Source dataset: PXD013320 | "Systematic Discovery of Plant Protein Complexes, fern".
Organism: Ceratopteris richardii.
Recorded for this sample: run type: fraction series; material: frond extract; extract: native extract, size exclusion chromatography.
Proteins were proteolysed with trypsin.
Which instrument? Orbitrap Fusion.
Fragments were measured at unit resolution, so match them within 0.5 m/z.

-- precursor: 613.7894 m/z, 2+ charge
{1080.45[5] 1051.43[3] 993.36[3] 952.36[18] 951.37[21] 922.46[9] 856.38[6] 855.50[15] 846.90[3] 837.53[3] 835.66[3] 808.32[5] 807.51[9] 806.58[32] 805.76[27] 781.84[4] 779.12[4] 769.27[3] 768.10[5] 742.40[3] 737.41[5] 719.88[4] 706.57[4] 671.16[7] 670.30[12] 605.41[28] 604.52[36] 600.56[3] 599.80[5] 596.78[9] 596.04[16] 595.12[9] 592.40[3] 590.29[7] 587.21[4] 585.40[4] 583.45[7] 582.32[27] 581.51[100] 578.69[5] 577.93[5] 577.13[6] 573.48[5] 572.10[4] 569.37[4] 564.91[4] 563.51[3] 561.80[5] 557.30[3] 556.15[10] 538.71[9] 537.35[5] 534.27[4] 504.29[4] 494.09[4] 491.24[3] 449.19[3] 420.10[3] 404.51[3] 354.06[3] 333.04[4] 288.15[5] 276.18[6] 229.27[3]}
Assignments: y5 537.35; y9 951.37; b2 276.18; b3 333.04; b5 577.13; b7 837.53; b10 1080.45; a4 420.10; prec-H2O^2+ 604.52
Candidates:
  M[Oxidation]KGDEIFAGDK (0.99)
Formula: C52H83N13O19S
Calculated monoisotopic mass: 1225.5649 Da
Precursor mass error: -0.5 ppm
Cleavages seen: 6 of 10
Observed mass: 1225.564 Da
Residues whose order the peaks leave open: M1-K2, D4-E5, A8-D10